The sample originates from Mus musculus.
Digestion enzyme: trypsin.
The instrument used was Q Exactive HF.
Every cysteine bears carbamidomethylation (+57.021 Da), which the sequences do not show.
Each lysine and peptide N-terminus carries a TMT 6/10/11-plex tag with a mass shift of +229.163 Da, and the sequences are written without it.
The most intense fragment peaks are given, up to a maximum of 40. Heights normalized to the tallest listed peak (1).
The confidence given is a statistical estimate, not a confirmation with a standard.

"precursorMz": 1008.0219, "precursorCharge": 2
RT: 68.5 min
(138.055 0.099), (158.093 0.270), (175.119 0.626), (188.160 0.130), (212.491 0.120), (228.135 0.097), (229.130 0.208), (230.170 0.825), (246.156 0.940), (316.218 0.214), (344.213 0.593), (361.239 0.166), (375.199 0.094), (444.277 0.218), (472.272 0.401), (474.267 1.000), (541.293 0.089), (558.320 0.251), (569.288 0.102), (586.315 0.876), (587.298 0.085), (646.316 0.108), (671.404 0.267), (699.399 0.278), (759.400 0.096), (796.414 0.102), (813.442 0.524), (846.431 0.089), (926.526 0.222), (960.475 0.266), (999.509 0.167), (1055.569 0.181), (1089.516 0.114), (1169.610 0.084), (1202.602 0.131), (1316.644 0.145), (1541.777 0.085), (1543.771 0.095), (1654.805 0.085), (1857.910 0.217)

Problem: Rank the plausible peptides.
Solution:
* NQNINLENSLGDVEAR (99%)

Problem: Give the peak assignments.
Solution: y1-NH3+ at 158.093, y1+ at 175.119, int(NI) at 228.135, y2-NH3+ at 229.130, tag ion at 230.170, y2+ at 246.156, a1+ at 316.218, b1+ at 344.213, y3+ at 375.199, a2+ at 444.277, b2+ at 472.272, y4+ at 474.267, a3+ at 558.320, b3-NH3+ at 569.288, b3+ at 586.315, y6+ at 646.316, a4+ at 671.404, b4+ at 699.399, y7+ at 759.400, b5-NH3+ at 796.414, b5+ at 813.442, y8+ at 846.431, b6+ at 926.526, y9+ at 960.475, parent-NH3++ at 999.509, b7+ at 1055.569, y10+ at 1089.516, b8+ at 1169.610, y11+ at 1202.602, y12+ at 1316.644, b12+ at 1541.777, y14+ at 1543.771, y15-NH3+ at 1654.805

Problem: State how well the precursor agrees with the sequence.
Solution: The m/z should be 1008.0214 in theory, so the error is +0.5 ppm.